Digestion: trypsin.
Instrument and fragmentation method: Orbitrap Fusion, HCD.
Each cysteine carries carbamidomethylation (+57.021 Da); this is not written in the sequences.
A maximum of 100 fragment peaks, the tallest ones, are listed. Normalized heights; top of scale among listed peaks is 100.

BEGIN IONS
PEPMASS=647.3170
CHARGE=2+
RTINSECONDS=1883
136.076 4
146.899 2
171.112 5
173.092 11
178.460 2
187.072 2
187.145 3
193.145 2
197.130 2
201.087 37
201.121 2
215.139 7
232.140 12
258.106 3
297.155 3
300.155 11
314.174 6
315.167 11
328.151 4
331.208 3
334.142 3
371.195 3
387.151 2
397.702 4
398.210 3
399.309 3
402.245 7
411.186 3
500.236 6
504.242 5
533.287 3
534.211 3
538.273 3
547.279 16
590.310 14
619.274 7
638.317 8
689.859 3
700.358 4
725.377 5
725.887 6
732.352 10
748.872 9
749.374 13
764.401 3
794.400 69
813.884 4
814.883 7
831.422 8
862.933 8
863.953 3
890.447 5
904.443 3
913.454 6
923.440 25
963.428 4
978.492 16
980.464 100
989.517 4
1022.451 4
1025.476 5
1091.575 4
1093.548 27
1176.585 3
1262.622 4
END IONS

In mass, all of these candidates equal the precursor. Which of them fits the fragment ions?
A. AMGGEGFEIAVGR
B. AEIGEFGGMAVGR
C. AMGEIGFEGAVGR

Select B (AEIGEFGGMAVGR). Matched b and y ions: 4 for A, 16 for B and 4 for C.

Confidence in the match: very strong
Fragment matches: internal IG (171.112) | a2 (173.092) | internal GE (187.072) | b2 (201.087) | y2 (232.140) | internal EIG (300.155) | b3 (314.174) | y3 (331.208) | internal GEF (334.142) | b4 (371.195) | y8^2 (397.702) | y4 (402.245) | b5 (500.236) | y5 (533.287) | y11-H2O^2 (538.273) | y11^2 (547.279) | y6 (590.310) | precursor-H2O^2 (638.317) | y8 (794.400) | y9 (923.440) | b10 (963.428) | y10 (980.464) | y11 (1093.548)